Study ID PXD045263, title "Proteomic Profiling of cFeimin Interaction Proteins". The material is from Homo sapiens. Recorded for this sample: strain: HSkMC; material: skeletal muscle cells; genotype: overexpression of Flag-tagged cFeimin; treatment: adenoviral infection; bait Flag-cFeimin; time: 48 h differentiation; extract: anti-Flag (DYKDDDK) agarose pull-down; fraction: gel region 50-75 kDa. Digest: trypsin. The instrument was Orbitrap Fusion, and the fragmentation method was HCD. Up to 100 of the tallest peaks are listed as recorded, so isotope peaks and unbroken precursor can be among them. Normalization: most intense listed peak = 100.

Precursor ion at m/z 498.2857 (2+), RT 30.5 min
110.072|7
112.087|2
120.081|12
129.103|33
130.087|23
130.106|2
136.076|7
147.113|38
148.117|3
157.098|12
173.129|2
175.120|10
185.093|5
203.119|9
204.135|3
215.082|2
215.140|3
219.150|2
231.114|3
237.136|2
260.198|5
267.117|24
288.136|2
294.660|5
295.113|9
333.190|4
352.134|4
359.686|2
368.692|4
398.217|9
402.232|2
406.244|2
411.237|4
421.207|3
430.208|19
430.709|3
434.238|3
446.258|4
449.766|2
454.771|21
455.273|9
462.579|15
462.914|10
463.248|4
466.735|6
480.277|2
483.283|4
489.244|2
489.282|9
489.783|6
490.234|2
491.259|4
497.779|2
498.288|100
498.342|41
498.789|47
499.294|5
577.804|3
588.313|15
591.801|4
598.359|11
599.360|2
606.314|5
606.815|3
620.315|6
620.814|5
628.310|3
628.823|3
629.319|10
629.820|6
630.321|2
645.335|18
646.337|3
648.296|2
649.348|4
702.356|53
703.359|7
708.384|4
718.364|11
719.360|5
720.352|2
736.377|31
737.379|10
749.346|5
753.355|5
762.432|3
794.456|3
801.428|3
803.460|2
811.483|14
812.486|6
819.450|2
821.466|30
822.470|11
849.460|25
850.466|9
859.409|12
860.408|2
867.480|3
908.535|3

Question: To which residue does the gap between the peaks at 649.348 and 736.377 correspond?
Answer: Spacing 87.029 -> serine (S), residue mass 87.032.

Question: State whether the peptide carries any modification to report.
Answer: No, none.

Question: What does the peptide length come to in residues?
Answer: 10 residues in total.

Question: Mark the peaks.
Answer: 147.11 y1 +K, 260.20 y2 +I, 598.36 y6, 811.48 y8 +GR, 406.24 y8++, 908.54 y9 +P, 454.77 y9++, 185.09 b2 +SP, 398.22 b4 +GR, 649.35 b7 +PPG, 736.38 b8 +S, 368.69 b8++, 849.46 b9 +I, 129.10 y1-H2O, 130.09 y1-NH3, 794.46 y8-NH3, 446.26 y9-NH3++, 718.36 b8-H2O, 359.69 b8-H2O++, 157.10 a2, 708.38 a8, 821.47 a9, 489.28 p-H2O++, 498.29 p++, 112.09 immonium R-NH3, 130.11 y1-H2O iso1, 148.12 y1 iso1, 455.27 y9++ iso1, 489.78 p-H2O++ iso1, 498.79 p++ iso1, 499.29 p++ iso2, 599.36 y6 iso1, 737.38 b8 iso1, 812.49 y8 iso1, 822.47 a9 iso1, 850.47 b9 iso1

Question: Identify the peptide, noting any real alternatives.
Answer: {"SPGRPPGSIK": "99%"}

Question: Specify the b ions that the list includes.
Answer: b2, b4, b7, b8 and b9.

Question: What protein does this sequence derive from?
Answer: UPF0461 protein C5orf24 (C5orf24, Q7Z6I8), residues 137 to 146.

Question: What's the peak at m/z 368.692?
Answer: It is b8++ at m/z 368.692: the first 8 residues (SPGRPPGS), charge 2+.

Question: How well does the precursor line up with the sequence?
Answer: A theoretical m/z of 498.2853 puts the error at +0.9 ppm.